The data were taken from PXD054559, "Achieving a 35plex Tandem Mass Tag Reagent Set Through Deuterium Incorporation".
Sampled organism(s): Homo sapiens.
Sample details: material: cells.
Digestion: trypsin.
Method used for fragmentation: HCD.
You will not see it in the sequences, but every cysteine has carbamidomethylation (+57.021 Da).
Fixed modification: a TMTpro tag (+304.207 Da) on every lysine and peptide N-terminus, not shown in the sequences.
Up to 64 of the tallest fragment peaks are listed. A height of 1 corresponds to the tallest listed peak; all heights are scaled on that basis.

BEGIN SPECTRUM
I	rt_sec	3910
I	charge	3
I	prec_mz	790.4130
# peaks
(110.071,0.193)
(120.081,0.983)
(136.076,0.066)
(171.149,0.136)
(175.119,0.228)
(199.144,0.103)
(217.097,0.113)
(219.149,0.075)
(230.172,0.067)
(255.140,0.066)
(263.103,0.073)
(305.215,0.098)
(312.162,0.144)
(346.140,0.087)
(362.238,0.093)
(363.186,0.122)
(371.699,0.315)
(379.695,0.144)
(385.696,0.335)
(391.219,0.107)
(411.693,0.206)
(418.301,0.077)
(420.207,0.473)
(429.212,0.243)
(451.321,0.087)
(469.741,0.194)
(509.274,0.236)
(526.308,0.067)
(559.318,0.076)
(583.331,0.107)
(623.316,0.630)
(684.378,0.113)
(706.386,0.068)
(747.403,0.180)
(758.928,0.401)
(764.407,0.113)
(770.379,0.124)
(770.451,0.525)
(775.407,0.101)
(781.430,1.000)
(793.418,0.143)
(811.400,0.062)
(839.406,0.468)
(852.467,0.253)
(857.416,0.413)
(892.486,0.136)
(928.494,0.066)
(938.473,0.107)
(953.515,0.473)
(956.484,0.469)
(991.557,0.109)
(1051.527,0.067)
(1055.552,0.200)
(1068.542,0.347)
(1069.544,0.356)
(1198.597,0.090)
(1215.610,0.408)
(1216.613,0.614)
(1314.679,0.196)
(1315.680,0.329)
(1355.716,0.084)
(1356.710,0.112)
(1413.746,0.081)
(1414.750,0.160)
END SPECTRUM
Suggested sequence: GM[+15.9949]NFSVVVFDTAPTGHTLR
Probability correct: 0.99
Mods: oxidation on M2 | Formula: C99[13C]7H166N26[15N]2O31S | Monoisotopic mass: 2368.2170 Da | Error: +0.1 ppm | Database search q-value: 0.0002 | Source protein: ATPase GET3 (GET3, O43681) | Position in protein: 157-175 | Species: Homo sapiens
Fragment annotation:
* 110.071 = immonium H
* 120.081 = immonium F
* 171.149 = internal VV-28
* 175.119 = y1
* 199.144 = internal VV
* 263.103 = internal FD
* 305.215 = cleaved tag
* 362.238 = b1
* 391.219 = y7(2+)
* 509.274 = b2
* 526.308 = y4
* 559.318 = b3-64
* 583.331 = y5
* 623.316 = b3
* 684.378 = y6
* 706.386 = b4-64
* 764.407 = y7-17
* 770.379 = b4
* 781.430 = y7
* 793.418 = b5-64
* 839.406 = b5-18
* 852.467 = y8
* 857.416 = b5
* 892.486 = b6-64
* 938.473 = b6-18
* 953.515 = y9
* 956.484 = b6
* 991.557 = b7-64
* 1055.552 = b7
* 1068.542 = y10
* 1069.544 = y10 13C
* 1215.610 = y11
* 1314.679 = y12
* 1413.746 = y13